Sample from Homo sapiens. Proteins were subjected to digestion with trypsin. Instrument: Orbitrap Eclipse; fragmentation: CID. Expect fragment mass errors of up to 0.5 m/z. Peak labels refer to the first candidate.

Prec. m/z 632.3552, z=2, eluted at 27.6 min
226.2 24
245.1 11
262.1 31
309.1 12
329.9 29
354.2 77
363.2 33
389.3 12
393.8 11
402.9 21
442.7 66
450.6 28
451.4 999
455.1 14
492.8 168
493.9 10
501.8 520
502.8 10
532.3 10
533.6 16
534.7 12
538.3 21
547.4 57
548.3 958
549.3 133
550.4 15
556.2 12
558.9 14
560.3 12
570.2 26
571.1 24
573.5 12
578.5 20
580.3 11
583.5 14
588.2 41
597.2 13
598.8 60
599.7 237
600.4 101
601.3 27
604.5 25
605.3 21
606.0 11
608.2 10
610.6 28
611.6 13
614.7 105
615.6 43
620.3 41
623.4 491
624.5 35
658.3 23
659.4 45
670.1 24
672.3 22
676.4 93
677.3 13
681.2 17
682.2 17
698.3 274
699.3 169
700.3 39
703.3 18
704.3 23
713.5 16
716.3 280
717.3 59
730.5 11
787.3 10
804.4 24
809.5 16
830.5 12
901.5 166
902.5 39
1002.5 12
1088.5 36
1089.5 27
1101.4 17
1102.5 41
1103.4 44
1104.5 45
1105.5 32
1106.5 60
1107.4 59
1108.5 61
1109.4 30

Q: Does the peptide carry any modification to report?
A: Yes, record a TMTpro tag on K8.

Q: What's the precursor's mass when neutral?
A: Evaluating 2 × (m/z − 1.00728) gives 1262.696 Da.

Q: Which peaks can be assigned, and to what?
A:
ion	m/z
y2 +PK(+304.21)	548.3
y3 +Q	676.4
y4 +Q	804.4
y4 2+	402.9
y5 +P	901.5
y6 2+ +T	501.8
b2 +FN	262.1
b3 +T	363.2
b5 +PQ	588.2
b6 +Q	716.3
y3-NH3	659.4
y6-H2O 2+	492.8
b5-H2O	570.2
b6-H2O	698.3
y1 or y5 2+	451.4
prec-H2O 2+	623.4
y2 M+1	549.3
y3 M+1	677.3
b6 M+1	717.3
y5 M+1	902.5

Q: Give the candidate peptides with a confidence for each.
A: FNTPQQPK(+304.21) (high, 99%)